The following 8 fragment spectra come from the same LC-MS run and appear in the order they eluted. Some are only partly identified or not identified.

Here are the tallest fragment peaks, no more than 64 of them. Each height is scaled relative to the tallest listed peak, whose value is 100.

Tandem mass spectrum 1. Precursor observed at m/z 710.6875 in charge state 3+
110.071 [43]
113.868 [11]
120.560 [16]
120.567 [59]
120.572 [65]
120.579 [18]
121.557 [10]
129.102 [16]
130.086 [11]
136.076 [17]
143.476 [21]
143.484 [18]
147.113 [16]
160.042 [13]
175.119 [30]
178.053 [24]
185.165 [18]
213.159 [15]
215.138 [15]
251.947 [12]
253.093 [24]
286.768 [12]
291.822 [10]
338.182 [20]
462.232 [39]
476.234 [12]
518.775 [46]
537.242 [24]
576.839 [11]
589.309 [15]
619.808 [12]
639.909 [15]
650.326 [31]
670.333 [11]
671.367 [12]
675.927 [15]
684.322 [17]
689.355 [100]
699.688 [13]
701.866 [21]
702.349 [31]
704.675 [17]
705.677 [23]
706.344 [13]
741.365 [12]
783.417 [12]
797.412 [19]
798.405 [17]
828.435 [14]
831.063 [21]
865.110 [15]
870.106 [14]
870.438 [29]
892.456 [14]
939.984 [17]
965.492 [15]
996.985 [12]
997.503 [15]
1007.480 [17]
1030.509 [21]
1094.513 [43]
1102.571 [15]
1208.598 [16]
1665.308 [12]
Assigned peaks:
* 175.119 = y1
* 537.242 = y4
* 650.326 = y5
* 892.456 = y7
* 1007.480 = y8
* 1094.513 = y9
* 996.985 = y16++
* 253.093 = b2
* 462.232 = b7++
* 518.775 = b8++
* 619.808 = b10++
* 684.322 = b11++
* 797.412 = b13++
* 1030.509 = y9-CH4SO
* 689.355 = precursor-CH4SO+++
* 704.675 = precursor-H2O+++
* 110.071 = imm(H)
Top candidate: HDDLEKK(cam)LSDELLQSM(ox)R, speculative, 30%; else HDDLEK(cam)KLSDELLQSM(ox)R, speculative, 25%; else HDD(cam)LEKKLSDELLQSM(ox)R, speculative, 10%; else HDDLE(cam)KKLSDELLQSM(ox)R, speculative, 5%; else something else, speculative, 30%

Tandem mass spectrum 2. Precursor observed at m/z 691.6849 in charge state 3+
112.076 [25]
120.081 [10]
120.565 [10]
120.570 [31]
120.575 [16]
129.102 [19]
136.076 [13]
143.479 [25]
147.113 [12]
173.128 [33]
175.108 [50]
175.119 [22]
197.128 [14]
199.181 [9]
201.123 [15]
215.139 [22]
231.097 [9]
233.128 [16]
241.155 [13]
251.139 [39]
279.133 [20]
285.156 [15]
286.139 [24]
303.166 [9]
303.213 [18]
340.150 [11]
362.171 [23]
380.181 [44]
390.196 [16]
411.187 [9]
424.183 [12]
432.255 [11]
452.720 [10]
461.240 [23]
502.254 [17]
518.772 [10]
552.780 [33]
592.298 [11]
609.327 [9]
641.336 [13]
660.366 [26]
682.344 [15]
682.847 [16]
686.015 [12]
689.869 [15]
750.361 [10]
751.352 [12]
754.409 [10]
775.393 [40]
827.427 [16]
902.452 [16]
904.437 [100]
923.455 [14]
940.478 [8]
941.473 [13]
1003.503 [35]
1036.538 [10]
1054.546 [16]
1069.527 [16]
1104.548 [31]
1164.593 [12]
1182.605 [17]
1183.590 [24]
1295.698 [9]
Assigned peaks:
* 175.108 = y1
* 303.166 = y2
* 390.196 = y3
* 941.473 = b8
* 1054.546 = b9
* 1182.605 = b10
* 1295.698 = b11
* 285.156 = y2-H2O
* 286.139 = y2-NH3
* 340.150 = b3-H2O
* 411.187 = b4-H2O
* 923.455 = b8-H2O
* 1036.538 = b9-H2O
* 518.772 = b9-H2O++
* 1164.593 = b10-H2O
* 689.869 = b12-H2O++
* 215.139 = a2
* 686.015 = precursor-NH3+++
Top candidate: ELDALNRELQLTEASSQK(fo), tentative, 40%; else something else, tentative, 60%

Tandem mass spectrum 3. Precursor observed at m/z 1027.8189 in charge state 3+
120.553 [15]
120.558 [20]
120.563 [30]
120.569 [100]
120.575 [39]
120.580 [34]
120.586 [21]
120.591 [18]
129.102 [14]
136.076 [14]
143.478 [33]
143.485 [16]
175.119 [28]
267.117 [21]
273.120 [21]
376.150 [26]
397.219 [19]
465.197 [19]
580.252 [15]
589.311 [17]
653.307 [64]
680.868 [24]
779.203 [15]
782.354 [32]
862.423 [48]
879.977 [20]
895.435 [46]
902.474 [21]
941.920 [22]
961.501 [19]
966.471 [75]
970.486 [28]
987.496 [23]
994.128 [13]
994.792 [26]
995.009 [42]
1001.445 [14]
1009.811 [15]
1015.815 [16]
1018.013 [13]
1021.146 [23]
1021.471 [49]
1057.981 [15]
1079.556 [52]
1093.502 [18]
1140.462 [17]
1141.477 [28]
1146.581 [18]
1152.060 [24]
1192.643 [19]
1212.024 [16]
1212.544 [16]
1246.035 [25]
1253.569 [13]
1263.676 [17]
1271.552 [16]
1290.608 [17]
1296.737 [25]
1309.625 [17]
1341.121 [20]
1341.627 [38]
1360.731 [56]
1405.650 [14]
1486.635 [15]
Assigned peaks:
* 175.119 = y1
* 862.423 = y7
* 961.501 = y8
* 1146.581 = y10
* 995.009 = y17++
* 1152.060 = y20++
* 1341.627 = y23++
* 1405.650 = y24++
* 273.120 = y2-NH3
* 1309.625 = y23-CH4SO++
Top candidate: GTLQTMM(ox)AENIRDN(deam)TELNAVTTELQDR, tentative, 50%; else GTLQTM(ox)MAENIRDN(deam)TELNAVTTELQDR, speculative, 30%; else something else, speculative, 20%

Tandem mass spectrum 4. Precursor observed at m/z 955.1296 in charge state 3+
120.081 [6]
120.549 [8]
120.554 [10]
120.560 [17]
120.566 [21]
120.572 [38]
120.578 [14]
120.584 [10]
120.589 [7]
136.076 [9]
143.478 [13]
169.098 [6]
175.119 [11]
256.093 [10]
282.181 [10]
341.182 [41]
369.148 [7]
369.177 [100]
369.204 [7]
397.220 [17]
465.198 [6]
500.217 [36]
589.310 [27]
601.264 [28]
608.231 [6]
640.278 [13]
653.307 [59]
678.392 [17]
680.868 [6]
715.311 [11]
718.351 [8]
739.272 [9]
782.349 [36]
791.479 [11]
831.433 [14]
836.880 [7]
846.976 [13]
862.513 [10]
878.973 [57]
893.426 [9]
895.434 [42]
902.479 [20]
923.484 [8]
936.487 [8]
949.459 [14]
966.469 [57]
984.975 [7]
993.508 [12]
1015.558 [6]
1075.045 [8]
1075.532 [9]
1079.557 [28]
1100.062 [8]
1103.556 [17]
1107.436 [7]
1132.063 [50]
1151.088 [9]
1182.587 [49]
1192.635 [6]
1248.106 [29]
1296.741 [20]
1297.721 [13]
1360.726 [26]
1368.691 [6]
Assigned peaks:
* 175.119 = y1
* 653.307 = y5
* 782.349 = y6
* 895.434 = y7
* 966.469 = y8
* 1079.557 = y9
* 1192.635 = y10
* 1360.726 = y12
* 680.868 = y12++
* 878.973 = y16++
* 936.487 = y17++
* 993.508 = y18++
* 1075.045 = y19++
* 1103.556 = y20++
* 1132.063 = y21++
* 1182.587 = y22++
* 1248.106 = y23++
* 256.093 = b3
* 369.177 = b4
* 500.217 = b5
* 601.264 = b6
* 715.311 = b8
* 1107.436 = b11
* 949.459 = b19++
* 984.975 = b20++
* 589.310 = y5-CH4SO
* 718.351 = y6-CH4SO
* 831.433 = y7-CH4SO
* 1015.558 = y9-CH4SO
* 846.976 = y16-CH4SO++
* 1100.062 = y21-CH4SO++
* 640.278 = b7-H2O
* 341.182 = a4
* 169.098 = PA internal
* 282.181 = PAL internal
* 397.220 = PGNK internal
* 136.076 = imm(Y)
Top candidate: TN(-nh3)GIMTGGYNDPGNKPALIALEPM(ox)YAR, fair, 70%; else something else, speculative, 30%

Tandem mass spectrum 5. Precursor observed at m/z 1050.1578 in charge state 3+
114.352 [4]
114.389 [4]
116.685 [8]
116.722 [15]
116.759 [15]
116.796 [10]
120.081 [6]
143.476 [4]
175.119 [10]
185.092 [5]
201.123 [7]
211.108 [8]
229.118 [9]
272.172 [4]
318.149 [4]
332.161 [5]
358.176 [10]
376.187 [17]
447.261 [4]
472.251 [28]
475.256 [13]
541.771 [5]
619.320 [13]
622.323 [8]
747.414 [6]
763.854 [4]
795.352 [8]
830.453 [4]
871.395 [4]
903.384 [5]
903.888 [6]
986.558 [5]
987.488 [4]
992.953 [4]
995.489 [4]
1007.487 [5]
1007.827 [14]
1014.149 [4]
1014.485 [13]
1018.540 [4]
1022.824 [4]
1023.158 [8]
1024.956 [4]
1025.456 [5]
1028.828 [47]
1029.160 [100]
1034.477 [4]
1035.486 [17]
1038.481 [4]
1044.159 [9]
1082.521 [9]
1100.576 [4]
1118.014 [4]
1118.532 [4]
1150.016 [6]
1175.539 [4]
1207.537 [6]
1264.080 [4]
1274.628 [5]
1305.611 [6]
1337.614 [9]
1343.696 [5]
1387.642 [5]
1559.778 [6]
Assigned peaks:
* 175.119 = y1
* 472.251 = y4
* 619.320 = y5
* 747.414 = y6
* 995.489 = y8
* 1082.521 = y9
* 541.771 = y9++
* 1387.642 = b24++
* 358.176 = y3-NH3
* 830.453 = y7-CH4SO
* 185.092 = b2-H2O
* 332.161 = b3-H2O
* 1024.956 = b18-H2O++
* 1025.456 = b18-NH3++
* 1028.828 = precursor-CH4SO+++
* 1044.159 = precursor-H2O+++
* 376.187 = FLD internal
* 475.256 = VFLD internal
* 120.081 = imm(F)
* 1029.160 = precursor-CH4SO+++ isotope
Top candidate: TTFVFLDHLK(ac)DTDTSGMDSTM(ox)KFPAER, speculative, 30%; else something else, fair, 70%

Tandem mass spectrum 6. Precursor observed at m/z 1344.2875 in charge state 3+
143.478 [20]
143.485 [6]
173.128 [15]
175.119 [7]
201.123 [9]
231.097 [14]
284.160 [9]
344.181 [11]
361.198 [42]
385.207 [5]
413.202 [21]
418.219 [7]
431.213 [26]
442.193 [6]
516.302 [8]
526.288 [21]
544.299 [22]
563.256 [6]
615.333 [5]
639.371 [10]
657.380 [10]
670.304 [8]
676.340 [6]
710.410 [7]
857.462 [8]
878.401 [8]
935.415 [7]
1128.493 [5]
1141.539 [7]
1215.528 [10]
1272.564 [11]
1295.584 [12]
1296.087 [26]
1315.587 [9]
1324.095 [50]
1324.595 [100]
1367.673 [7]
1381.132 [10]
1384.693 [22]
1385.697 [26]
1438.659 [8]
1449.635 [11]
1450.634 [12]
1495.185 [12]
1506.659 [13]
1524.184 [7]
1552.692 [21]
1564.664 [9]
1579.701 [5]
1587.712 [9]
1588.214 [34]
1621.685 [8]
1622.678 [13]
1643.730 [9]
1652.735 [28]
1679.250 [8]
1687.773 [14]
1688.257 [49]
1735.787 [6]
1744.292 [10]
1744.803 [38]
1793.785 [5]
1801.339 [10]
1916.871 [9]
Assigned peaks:
* 175.119 = y1
* 361.198 = y2
* 563.256 = y4
* 676.340 = y5
* 878.401 = y7
* 1128.493 = y9
* 1215.528 = y10
* 1449.635 = y12
* 1564.664 = y13
* 1324.095 = y22++
* 1587.712 = y27++
* 1744.292 = y30++
* 201.123 = b2
* 431.213 = b4
* 544.299 = b5
* 657.380 = b6
* 857.462 = b8
* 1384.693 = b13
* 1315.587 = y22-NH3++
* 1643.730 = y28-NH3++
* 1679.250 = y29-NH3++
* 1735.787 = y30-NH3++
* 284.160 = b3-H2O
* 413.202 = b4-H2O
* 526.288 = b5-H2O
* 639.371 = b6-H2O
* 710.410 = b7-H2O
* 1367.673 = b13-NH3
* 173.128 = a2
* 516.302 = a5
* 231.097 = TE internal
* 344.181 = ITE internal
* 385.207 = IAEA internal
* 442.193 = PSEQ internal
* 670.304 = PSEQID internal
* 1324.595 = y22++ isotope
* 1385.697 = b13 isotope
* 1450.634 = y12 isotope
* 1744.803 = y30++ isotope
Top candidate: SITEIIAEADNNIPSEQIDK(cam)DIDSFSSYSDISDWR, speculative, 15%; else SITEIIAEADNNIPSEQIDKDID(cam)SFSSYSDISDWR, speculative, 5%; else SITEIIAEADNNIPSEQIDKD(cam)IDSFSSYSDISDWR, speculative, 5%; else SITEIIAEADNNIPSEQID(cam)KDIDSFSSYSDISDWR, speculative, 5%; else something else, fair, 70%

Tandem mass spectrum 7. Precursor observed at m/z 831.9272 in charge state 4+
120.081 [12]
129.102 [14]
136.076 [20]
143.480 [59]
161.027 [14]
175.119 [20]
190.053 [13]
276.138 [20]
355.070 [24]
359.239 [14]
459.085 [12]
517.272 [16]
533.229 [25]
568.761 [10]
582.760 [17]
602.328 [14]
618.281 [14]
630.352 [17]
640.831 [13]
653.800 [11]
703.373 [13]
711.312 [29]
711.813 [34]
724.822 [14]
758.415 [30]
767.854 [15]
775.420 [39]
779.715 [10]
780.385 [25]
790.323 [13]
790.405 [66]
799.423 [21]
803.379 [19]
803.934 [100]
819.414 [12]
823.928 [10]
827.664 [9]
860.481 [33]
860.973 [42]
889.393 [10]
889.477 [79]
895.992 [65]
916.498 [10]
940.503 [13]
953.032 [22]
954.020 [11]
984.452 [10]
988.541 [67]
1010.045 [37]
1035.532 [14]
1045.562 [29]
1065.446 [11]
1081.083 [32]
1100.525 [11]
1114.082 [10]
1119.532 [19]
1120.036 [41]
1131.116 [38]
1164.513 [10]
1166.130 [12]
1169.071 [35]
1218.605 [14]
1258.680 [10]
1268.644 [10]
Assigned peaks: none
Top candidate: unassigned

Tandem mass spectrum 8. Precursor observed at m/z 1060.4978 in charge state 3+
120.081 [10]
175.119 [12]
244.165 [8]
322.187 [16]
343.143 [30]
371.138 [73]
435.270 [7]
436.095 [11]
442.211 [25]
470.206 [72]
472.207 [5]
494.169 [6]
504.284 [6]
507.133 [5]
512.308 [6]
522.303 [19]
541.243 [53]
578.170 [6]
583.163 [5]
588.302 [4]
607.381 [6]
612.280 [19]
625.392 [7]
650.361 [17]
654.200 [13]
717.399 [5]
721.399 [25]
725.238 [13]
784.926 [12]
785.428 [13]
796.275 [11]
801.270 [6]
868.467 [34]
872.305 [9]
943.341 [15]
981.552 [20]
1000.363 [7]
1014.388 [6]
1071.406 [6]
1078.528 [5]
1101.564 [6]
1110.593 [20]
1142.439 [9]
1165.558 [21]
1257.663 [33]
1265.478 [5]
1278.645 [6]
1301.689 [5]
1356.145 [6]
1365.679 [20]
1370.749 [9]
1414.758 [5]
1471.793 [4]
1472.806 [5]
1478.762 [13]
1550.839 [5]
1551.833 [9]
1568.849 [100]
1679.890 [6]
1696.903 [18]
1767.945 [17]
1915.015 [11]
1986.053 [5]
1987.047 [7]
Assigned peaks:
* 175.119 = y1
* 322.187 = y2
* 435.270 = y3
* 522.303 = y4
* 650.361 = y5
* 721.399 = y6
* 868.467 = y7
* 981.552 = y8
* 1110.593 = y9
* 1257.663 = y10
* 1370.749 = y11
* 1471.793 = y12
* 1568.849 = y13
* 784.926 = y13++
* 1696.903 = y14
* 1767.945 = y15
* 1915.015 = y16
* 1986.053 = y17
* 371.138 = b3
* 470.206 = b4
* 541.243 = b5
* 612.280 = b6
* 1265.478 = b11
* 1550.839 = y13-H2O
* 1551.833 = y13-NH3
* 1679.890 = y14-NH3
* 343.143 = a3
* 442.211 = a4
* 436.095 = C(cam)C(cam)D internal
* 494.169 = C(cam)DFA internal
* 507.133 = AC(cam)C(cam)D internal
* 583.163 = C(cam)C(cam)DF internal
* 588.302 = PTLFE internal
* 120.081 = imm(F)
* 785.428 = y13++ isotope
* 1472.806 = y12 isotope
* 1987.047 = y17 isotope
Top candidate: C(cam)N(-nh3)LVAAC(cam)C(cam)DFAFAQPTLFELFAQSLFR, fair, 75%; else something else, speculative, 25%

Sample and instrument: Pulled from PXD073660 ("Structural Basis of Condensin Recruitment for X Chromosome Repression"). Sample origin: Caenorhabditis elegans. Sample details: treatment: BS3 cross-linking; dose: 0.5 mM BS3; extract: in-gel trypsin digest of cross-linked bands. The protease used was trypsin. The instrument used was Orbitrap Ascend.